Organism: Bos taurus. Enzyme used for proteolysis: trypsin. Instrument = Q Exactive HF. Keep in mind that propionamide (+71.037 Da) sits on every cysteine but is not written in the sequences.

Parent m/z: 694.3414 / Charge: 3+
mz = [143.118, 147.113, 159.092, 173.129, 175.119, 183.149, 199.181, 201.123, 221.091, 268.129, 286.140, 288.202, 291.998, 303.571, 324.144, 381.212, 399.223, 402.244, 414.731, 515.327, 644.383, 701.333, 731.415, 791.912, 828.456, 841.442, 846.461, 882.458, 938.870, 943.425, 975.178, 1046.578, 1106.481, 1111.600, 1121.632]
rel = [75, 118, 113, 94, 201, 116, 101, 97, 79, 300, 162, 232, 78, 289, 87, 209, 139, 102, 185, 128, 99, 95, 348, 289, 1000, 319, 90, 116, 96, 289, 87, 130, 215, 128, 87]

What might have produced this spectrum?
WHFETLEYFPSEIGGLR
Probability: 0.99

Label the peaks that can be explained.
159.092 is immonium W, 175.119 is y1+, 288.202 is y2+, 324.144 is b2+, 402.244 is y4+, 414.731 is y8++, 515.327 is y5+, 731.415 is y7+, 828.456 is y8+, 943.425 is b7+, 1106.481 is b8+

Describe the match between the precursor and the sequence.
Calculated m/z 694.3424 implies an error of -1.5 ppm.

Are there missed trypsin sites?
None.

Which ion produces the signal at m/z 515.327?
mz=515.327; ion=y5+; description=the last 5 residues (IGGLR), charge 1+

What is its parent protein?
Peptide chain release factor 1-like, mitochondrial (MTRF1L, Q2KI15), residues 162 to 178.